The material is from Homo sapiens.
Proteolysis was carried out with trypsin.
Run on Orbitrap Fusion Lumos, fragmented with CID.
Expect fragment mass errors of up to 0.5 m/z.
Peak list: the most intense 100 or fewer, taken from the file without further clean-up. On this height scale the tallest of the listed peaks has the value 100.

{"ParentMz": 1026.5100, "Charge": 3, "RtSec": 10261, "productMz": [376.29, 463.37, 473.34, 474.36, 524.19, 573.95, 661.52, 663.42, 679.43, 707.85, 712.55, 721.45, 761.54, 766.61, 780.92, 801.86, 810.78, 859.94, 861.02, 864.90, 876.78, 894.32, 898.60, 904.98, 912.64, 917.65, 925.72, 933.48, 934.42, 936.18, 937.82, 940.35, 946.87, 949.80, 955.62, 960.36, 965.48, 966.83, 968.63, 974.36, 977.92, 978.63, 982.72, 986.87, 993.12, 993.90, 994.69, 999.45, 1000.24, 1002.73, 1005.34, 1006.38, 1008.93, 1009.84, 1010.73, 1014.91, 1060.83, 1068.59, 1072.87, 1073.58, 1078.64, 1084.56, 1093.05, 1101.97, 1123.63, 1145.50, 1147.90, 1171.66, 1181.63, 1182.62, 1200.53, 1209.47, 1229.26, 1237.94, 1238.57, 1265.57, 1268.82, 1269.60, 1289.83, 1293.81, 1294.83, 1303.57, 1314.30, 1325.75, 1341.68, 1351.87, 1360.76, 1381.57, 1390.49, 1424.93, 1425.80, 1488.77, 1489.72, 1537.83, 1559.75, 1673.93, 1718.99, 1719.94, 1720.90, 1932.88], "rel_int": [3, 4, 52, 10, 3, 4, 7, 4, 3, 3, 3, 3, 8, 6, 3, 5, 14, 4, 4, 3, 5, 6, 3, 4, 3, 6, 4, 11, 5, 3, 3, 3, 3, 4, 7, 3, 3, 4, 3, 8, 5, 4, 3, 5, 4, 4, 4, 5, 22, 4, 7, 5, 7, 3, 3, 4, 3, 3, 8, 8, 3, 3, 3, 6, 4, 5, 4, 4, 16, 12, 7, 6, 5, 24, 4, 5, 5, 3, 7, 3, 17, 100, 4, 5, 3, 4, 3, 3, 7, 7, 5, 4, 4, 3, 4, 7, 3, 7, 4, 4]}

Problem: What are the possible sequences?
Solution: {"(tmt)-SQM(ox)ESM(ox)LISGYALNC(cam)VVGSQGMPK(tmt)": 0.99}

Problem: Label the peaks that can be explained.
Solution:
376.29 → y1
473.34 → y2
474.36 → y2 isotope
661.52 → y4
721.45 → b4
933.48 → y7
934.42 → y7 isotope
974.36 → b15++
1068.59 → b7
1181.63 → b8
1182.62 → b8 isotope
1237.94 → b21++
1303.57 → b22++
1325.75 → b10
1488.77 → b11
1489.72 → b11 isotope
1559.75 → b12

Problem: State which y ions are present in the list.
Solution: y1, y2, y4 and y7.